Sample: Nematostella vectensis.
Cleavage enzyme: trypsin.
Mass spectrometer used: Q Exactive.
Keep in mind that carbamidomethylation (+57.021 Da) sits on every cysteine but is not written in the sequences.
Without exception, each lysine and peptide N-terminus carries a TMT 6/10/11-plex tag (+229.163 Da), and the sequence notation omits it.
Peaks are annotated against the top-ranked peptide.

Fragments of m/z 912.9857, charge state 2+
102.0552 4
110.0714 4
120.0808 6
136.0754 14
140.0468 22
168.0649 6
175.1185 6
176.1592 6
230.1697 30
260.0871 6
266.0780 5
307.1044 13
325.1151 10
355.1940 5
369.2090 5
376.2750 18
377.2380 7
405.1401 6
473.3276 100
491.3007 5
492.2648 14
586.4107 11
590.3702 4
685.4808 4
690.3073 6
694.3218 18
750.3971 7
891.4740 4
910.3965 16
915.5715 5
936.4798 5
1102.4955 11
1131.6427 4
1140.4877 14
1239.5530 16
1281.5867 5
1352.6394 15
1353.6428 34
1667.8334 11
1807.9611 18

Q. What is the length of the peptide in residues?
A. Length: 12 residues.

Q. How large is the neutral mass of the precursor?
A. Subtract 1.00728 from the m/z and multiply the result by 2: 1823.957 Da.

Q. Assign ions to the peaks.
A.
* 376.2750 = y1
* 473.3276 = y2
* 586.4107 = y3
* 685.4808 = y4
* 915.5715 = y6
* 1131.6427 = y8
* 377.2380 = b1
* 492.2648 = b2
* 694.3218 = b4
* 910.3965 = b6
* 1140.4877 = b8
* 1239.5530 = b9
* 1352.6394 = b10
* 102.0552 = imm. E
* 120.0808 = imm. F
* 230.1697 = whole tag

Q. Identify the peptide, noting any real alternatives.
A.
  FDSDTDTEVIPK - 99%

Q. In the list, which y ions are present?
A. y1, y2, y3, y4, y6 and y8.

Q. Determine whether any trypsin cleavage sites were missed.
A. Zero.

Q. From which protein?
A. glutamine--fructose-6-phosphate transaminase (isomerizing) (NEMVEDRAFT_v1g175439, A7SXV0), residues 135 to 146.

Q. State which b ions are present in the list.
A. b1, b2, b4, b6, b8, b9 and b10.